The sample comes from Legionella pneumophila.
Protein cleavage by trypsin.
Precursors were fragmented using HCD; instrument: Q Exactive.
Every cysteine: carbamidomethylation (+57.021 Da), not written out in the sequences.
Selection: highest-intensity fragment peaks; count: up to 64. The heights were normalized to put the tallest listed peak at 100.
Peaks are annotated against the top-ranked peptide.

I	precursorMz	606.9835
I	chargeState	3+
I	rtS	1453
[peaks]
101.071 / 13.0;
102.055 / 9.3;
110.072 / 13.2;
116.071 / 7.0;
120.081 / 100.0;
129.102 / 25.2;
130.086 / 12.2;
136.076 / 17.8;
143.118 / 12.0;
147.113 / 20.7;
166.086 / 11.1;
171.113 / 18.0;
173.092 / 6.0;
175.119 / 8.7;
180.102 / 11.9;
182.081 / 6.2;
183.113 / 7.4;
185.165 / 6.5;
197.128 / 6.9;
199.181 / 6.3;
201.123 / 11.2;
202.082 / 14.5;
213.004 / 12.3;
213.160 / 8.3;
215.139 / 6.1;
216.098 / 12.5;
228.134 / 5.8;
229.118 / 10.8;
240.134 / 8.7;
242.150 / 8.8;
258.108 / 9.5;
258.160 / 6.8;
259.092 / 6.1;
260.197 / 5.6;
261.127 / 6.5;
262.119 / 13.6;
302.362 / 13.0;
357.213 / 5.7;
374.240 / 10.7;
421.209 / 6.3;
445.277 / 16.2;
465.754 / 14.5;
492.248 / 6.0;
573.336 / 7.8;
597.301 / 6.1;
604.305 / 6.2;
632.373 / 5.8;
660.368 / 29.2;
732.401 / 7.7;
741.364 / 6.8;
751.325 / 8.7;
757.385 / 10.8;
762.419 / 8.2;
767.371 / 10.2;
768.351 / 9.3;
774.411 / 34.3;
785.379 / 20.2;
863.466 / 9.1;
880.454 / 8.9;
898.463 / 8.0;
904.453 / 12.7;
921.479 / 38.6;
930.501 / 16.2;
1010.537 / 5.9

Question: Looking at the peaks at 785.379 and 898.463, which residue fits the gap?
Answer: The two peaks differ by 113.084; this matches leucine or isoleucine (L/I), residue mass 113.084.

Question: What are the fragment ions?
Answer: 147.11 is y1+, 260.20 is y2+, 374.24 is y3+, 445.28 is y4+, 573.34 is y5+, 660.37 is y6+, 774.41 is y7+, 921.48 is y8+, 785.38 is b7+, 898.46 is b8+, 129.10 is y1-H2O+, 130.09 is y1-NH3+, 357.21 is y3-NH3+, 757.39 is y7-NH3+, 904.45 is y8-NH3+, 240.13 is b2-NH3+, 120.08 is b2-H2O++, 767.37 is b7-H2O+, 768.35 is b7-NH3+, 880.45 is b8-H2O+, 101.07 is a1+, 143.12 is int GI-CO, 171.11 is int GI, 201.12 is int LD-CO, 202.08 is int NS, 216.10 is int SQ, 228.13 is int NL, 229.12 is int LD, 262.12 is int FN, 102.06 is imm E

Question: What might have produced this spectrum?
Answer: QKLDNEGIFNSQANLK
Reliability: 0.99
Close rivals: nothing close

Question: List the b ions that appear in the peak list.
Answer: b7 and b8.

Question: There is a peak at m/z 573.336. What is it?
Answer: m/z 573.336, ion y5+, the last 5 residues (QANLK), charge 1+.

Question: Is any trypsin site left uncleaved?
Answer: Yes: after K2 (1 in all).

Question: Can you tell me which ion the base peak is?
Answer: Ion b2-H2O++ is the peak at m/z 120.081: the first 2 residues (QK), charge 2+ after loss of water.